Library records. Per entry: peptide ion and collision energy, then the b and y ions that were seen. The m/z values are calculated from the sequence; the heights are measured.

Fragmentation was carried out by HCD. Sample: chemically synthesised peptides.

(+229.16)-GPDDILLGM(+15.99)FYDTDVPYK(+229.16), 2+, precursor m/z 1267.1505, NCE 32
    [287.192,50] b1
    [376.276,200] y1
    [499.271,260] b3
    [539.339,20] y2
    [614.298,450] b4
    [636.392,999] y3
    [727.382,150] b5
    [735.460,400] y4
    [840.466,240] b6
    [850.487,50] y5
    [951.535,150] y6
    [953.551,240] b7
    [1010.572,70] b8
    [1066.562,40] y7
    [1157.607,30] b9
    [1229.625,30] y8
    [1304.676,20] b10
    [1376.694,30] y9
    [1580.750,20] y11
    [1582.766,10] b12
    [1798.841,20] b14

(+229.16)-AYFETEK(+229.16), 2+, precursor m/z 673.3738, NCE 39
    [301.207,999] b1
    [376.276,579] y1
    [464.271,500] b2
    [505.318,180] y2
    [606.366,320] y3
    [611.339,200] b3
    [735.409,180] y4
    [740.382,280] b4
    [841.429,90] b5
    [882.477,200] y5
    [970.472,110] b6
    [1045.540,180] y6

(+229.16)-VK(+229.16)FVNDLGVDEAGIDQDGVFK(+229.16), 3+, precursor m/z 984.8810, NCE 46
    [329.239,200] b1
    [343.752,120] b2(2+)
    [376.276,380] y1
    [417.286,170] b3(2+)
    [466.820,110] b4(2+)
    [523.344,420] y2
    [523.842,160] b5(2+)
    [581.355,999] b6(2+)
    [622.413,50] y3
    [637.897,90] b7(2+)
    [666.408,180] b8(2+)
    [679.434,220] y4
    [686.497,140] b2
    [715.942,20] b9(2+)
    [773.456,70] b10(2+)
    [794.461,50] y5
    [833.565,50] b3
    [922.520,20] y6
    [932.633,20] b4
    [1037.547,20] y7
    [1046.676,20] b5
    [1161.703,90] b6
    [1331.809,10] b8

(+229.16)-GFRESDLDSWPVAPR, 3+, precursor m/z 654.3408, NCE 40
    [175.119,440] y1
    [270.169,90] y5(2+)
    [272.172,270] y2
    [287.192,50] b1
    [295.684,90] b3(2+)
    [343.209,200] y3
    [360.206,50] b4(2+)
    [403.722,50] b5(2+)
    [434.260,200] b2
    [442.277,180] y4
    [461.235,739] b6(2+)
    [517.777,50] b7(2+)
    [539.330,999] y5
    [575.291,899] b8(2+)
    [618.807,410] b9(2+)
    [711.846,220] b10(2+)
    [725.409,130] y6
    [760.373,40] b11(2+)
    [806.436,30] b5
    [809.907,30] b12(2+)
    [812.441,599] y7
    [893.952,50] b14(2+)
    [921.463,150] b6
    [927.468,140] y8
    [1034.547,40] b7
    [1040.552,230] y9
    [1149.574,230] b8
    [1155.579,40] y10
    [1236.606,140] b9
    [1242.611,50] y11
    [1371.654,50] y12
    [1422.685,50] b10

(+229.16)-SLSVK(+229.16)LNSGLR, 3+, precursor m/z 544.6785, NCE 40
    [175.119,999] y1
    [288.203,39] y2
    [317.202,376] b1
    [345.224,78] y3
    [430.286,208] b2
    [432.257,117] y4
    [487.326,726] b5(2+)
    [508.824,65] y7(2+)
    [517.318,389] b3
    [543.868,246] b6(2+)
    [546.299,143] y5
    [558.359,65] y8(2+)
    [600.889,350] b7(2+)
    [601.875,285] y9(2+)
    [616.387,182] b4
    [644.405,246] b8(2+)
    [658.417,182] y10(2+)
    [659.383,272] y6
    [672.916,532] b9(2+)
    [729.458,376] b10(2+)
    [1016.641,65] y7
    [1115.710,39] y8
    [1202.742,65] y9

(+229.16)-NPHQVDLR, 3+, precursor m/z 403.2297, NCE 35
    [175.119,320] y1
    [251.653,10] y4(2+)
    [288.203,999] y2
    [289.666,120] b3(2+)
    [344.213,689] b1
    [353.695,180] b4(2+)
    [384.212,20] y6(2+)
    [403.230,360] y3
    [432.738,10] y7(2+)
    [441.266,310] b2
    [460.743,80] b6(2+)
    [502.298,110] y4
    [578.325,210] b3
    [630.357,200] y5
    [767.416,20] y6

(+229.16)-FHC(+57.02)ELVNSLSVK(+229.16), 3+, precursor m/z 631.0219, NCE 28
    [337.668,49] b3(2+)
    [376.276,366] y1
    [402.189,634] b4(2+)
    [458.731,999] b5(2+)
    [475.344,341] y2
    [508.265,414] b6(2+)
    [514.298,73] b2
    [562.376,975] y3
    [565.287,414] b7(2+)
    [608.803,414] b8(2+)
    [665.345,24] b9(2+)
    [675.460,244] y4
    [708.861,49] b10(2+)
    [762.492,195] y5
    [803.371,73] b4
    [876.535,292] y6
    [916.455,97] b5
    [975.604,49] y7
    [1015.523,97] b6

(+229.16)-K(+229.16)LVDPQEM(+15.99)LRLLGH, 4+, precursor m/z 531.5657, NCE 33
    [156.077,569] y1
    [213.098,110] y2
    [294.218,40] b1(2+)
    [326.182,20] y3
    [350.760,40] b2(2+)
    [400.294,60] b3(2+)
    [428.247,10] y7(2+)
    [439.266,20] y4
    [457.807,999] b4(2+)
    [506.334,40] b5(2+)
    [562.332,40] b10(3+)
    [570.363,60] b6(2+)
    [595.367,10] y5
    [600.027,30] b11(3+)
    [605.324,120] y10(2+)
    [634.884,40] b7(2+)
    [637.722,60] b12(3+)
    [656.729,210] b13(3+)
    [708.452,10] y6
    [855.487,10] y7
    [984.530,20] y8

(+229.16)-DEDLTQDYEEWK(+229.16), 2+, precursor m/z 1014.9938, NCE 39
    [345.197,300] b1
    [376.276,450] y1
    [474.240,180] b2
    [562.355,330] y2
    [589.267,999] b3
    [691.398,200] y3
    [702.351,190] b4
    [803.398,160] b5
    [820.440,110] y4
    [931.457,90] b6
    [983.504,270] y5
    [1046.484,300] b7
    [1098.531,90] y6
    [1209.547,110] b8
    [1338.590,100] b9
    [1467.632,90] b10

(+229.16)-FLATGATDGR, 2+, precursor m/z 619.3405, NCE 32
    [175.119,70] y1
    [232.140,999] y2
    [347.167,20] y3
    [377.239,230] b1
    [490.323,170] b2
    [561.360,160] b3
    [576.274,50] y6
    [662.407,100] b4
    [677.321,80] y7
    [719.429,110] b5
    [748.358,150] y8
    [790.466,130] b6
    [861.442,190] y9
    [891.514,60] b7
    [1006.541,509] b8
    [1063.562,50] b9

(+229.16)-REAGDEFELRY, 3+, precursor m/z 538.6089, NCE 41
    [182.081,100] y1
    [193.639,90] b1(2+)
    [258.161,60] b2(2+)
    [293.679,30] b3(2+)
    [338.182,60] y2
    [379.703,999] b5(2+)
    [386.271,40] b1
    [444.225,480] b6(2+)
    [451.266,370] y3
    [517.759,250] b7(2+)
    [580.309,240] y4
    [582.280,509] b8(2+)
    [638.822,60] b9(2+)
    [643.372,40] b4
    [727.377,250] y5
    [758.399,190] b5
    [856.420,200] y6
    [887.442,170] b6
    [971.447,40] y7
    [1028.468,60] y8
    [1034.510,60] b7
    [1099.505,60] y9
    [1163.553,80] b8

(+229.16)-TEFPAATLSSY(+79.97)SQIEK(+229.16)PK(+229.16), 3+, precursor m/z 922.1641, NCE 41
    [331.218,250] b1
    [376.276,470] y1
    [415.797,100] y3(2+)
    [460.260,849] b2
    [473.328,999] y2
    [480.318,80] y4(2+)
    [536.860,70] y5(2+)
    [600.889,40] y6(2+)
    [607.329,629] b3
    [644.405,50] y7(2+)
    [704.382,80] b4
    [775.419,300] b5
    [830.586,110] y3
    [846.456,280] b6
    [947.504,200] b7
    [959.629,120] y4
    [1060.588,60] b8
    [1072.713,40] y5
    [1147.620,60] b9

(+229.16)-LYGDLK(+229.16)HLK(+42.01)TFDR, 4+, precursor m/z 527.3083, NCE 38
    [175.119,310] y1
    [290.146,20] y2
    [343.254,90] b1
    [354.687,10] y5(2+)
    [411.229,50] y6(2+)
    [429.260,170] b7(3+)
    [437.214,60] y3
    [439.261,10] y8(3+)
    [466.955,40] b8(3+)
    [476.956,180] y9(3+)
    [479.759,130] y7(2+)
    [506.318,40] b2
    [515.298,20] y10(3+)
    [523.657,120] b9(3+)
    [538.262,340] y4
    [557.340,30] b10(3+)
    [563.339,40] b3
    [574.858,999] b6(2+)
    [588.660,50] y12(3+)
    [606.362,20] b11(3+)
    [643.387,310] b7(2+)
    [644.705,70] b12(3+)
    [658.388,40] y8(2+)
    [678.366,370] b4
    [699.929,60] b8(2+)
    [708.367,330] y5
    [714.930,20] y9(2+)
    [784.982,10] b9(2+)
    [791.450,30] b5
    [800.954,20] y11(2+)
    [821.452,220] y6
    [882.486,50] y12(2+)
    [958.510,50] y7

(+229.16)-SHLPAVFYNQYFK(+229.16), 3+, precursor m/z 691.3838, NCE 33
    [262.176,20] y2(2+)
    [284.176,80] b3(2+)
    [317.202,20] b1
    [332.703,160] b4(2+)
    [368.221,999] b5(2+)
    [376.276,400] y1
    [417.755,929] b6(2+)
    [454.261,210] b2
    [491.290,320] b7(2+)
    [523.344,639] y2
    [567.345,470] b3
    [572.821,50] b8(2+)
    [629.843,70] b9(2+)
    [664.398,10] b4
    [686.407,320] y3
    [693.872,70] b10(2+)
    [735.435,90] b5
    [753.403,10] y10(2+)
    [814.466,80] y4
    [834.503,140] b6
    [928.509,100] y5
    [981.572,70] b7
    [1091.572,40] y6
    [1144.635,20] b8
    [1238.641,20] y7
    [1258.678,10] b9